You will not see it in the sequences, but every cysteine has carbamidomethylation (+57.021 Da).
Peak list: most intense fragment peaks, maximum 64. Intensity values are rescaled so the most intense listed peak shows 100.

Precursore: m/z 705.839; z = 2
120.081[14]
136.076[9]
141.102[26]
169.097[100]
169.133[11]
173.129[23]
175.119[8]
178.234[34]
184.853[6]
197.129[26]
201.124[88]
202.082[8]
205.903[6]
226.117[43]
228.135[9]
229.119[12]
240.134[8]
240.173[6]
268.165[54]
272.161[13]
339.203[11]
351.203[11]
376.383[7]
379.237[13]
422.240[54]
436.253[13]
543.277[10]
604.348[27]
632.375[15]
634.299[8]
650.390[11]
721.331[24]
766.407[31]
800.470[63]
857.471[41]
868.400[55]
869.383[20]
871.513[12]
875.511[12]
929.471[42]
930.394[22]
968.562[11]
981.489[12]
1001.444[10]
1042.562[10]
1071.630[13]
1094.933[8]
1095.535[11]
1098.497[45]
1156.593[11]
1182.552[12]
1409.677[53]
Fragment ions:
- imm F, 120.081
- y_1, 175.119
- a_2, 201.124
- b_2, 229.119
- b_5, 543.277
- y_5, 634.299
- y_6, 721.331
- y_7, 868.400
- y_8, 981.489
- y_9, 1095.535
- y_10, 1182.552
What it could be: {"DISNLFSACVER": "99%"}
Modifications: only the fixed ones
Calculated mass: 1409.6609 Da
From protein: Carboxylic ester hydrolase (LOC113492795, A0A7E5VDE6)
Residues: 287-298
Organism: Trichoplusia ni
Observed mass: 1409.663 Da

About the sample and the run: Species listed for the study: Spodoptera frugiperda and Trichoplusia ni. Conditions of this sample: strain: High Five; material: cells; extract: tryptic peptides, high pH reversed-phase prefractionated; method: MaxQuant Andromeda peak list, HCD FTMS. The digestion used trypsin. These are deconvoluted peaks, so an ion of higher charge, the precursor included, can appear at its 1+ m/z.